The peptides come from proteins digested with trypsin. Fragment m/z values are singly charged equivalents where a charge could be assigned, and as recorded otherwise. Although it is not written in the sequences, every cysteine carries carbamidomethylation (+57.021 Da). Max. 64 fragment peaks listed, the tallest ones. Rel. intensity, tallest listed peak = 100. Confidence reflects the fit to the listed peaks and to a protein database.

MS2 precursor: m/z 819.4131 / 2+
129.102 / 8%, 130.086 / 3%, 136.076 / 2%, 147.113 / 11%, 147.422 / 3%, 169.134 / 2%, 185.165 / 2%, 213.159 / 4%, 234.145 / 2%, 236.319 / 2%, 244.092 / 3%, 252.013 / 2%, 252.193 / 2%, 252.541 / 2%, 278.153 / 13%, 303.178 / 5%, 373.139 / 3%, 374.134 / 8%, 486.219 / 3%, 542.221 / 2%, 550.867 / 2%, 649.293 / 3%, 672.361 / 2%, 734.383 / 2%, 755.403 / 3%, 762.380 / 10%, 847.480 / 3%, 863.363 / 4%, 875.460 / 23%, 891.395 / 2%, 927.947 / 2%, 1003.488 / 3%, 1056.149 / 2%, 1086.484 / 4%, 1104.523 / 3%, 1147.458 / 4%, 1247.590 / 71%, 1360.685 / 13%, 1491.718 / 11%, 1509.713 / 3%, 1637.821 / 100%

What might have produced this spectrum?
AEREYIIQEDLMK [0.99]

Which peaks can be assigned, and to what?
129.102,y1-H2O
130.086,y1-NH3
136.076,immonium Y
147.113,y1
278.153,y2
486.219,int IQED
649.293,b5
734.383,a6
762.380,b6
875.460,b7
1247.590,b10
1360.685,b11
1491.718,b12
1637.821,parent

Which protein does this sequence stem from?
SFRICE_025319 (SFRICE_025319, A0A2H1WKA2, Spodoptera frugiperda), residues 376 to 388 (other genes whose proteins hold it: 2).

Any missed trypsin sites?
Missed cleavage count: 1; located after R3.

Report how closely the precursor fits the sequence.
Expected m/z 819.4138; deviation -0.9 ppm.

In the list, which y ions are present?
y1 and y2.